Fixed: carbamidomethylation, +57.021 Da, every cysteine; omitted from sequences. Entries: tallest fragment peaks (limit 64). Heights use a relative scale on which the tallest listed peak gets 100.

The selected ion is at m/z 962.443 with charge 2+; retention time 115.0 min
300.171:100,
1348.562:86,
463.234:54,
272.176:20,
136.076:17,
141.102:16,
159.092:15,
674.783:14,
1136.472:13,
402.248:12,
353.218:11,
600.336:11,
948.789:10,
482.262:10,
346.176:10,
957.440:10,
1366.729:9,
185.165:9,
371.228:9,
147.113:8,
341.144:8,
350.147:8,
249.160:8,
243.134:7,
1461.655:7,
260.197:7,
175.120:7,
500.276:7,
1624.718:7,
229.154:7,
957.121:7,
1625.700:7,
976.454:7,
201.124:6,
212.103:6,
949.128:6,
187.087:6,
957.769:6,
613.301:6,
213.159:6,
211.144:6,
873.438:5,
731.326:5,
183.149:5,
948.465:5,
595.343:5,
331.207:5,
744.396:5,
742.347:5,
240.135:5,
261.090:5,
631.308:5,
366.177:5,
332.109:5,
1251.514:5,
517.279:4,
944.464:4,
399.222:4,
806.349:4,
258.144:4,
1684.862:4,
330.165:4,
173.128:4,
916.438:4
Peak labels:
* 175.120 = y(1)+
* 402.248 = y(3)+
* 517.279 = y(4)+
* 806.349 = y(6)+
* 976.454 = y(8)+
* 1136.472 = y(9)+
* 1251.514 = y(10)+
* 1348.562 = y(11)+
* 674.783 = y(11)++
* 1461.655 = y(12)+
* 731.326 = y(12)++
* 1624.718 = y(13)+
* 300.171 = b(2)+
* 463.234 = b(3)+
* 272.176 = a(2)+
* 183.149 = internal-IP-CO
* 211.144 = internal-IP
* 136.076 = imm Y
* 159.092 = imm W
Rank 1: IWYIPDCGLCEDLNR, 99%
Modifications: only the fixed ones; Formula: C84H126N22O26S2; Calculated mass: 1922.8655 Da; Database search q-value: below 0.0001; From protein: Coronin (NEMVEDRAFT_v1g206544, A7S473); Protein positions: 113-127; Protein's organism: Nematostella vectensis; Observed mass: 1922.871 Da

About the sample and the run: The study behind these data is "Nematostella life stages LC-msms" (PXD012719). Sample species: Nematostella vectensis. Proteolysis was carried out with trypsin. For these measurements the instrument was Q Exactive and fragmentation was done by HCD.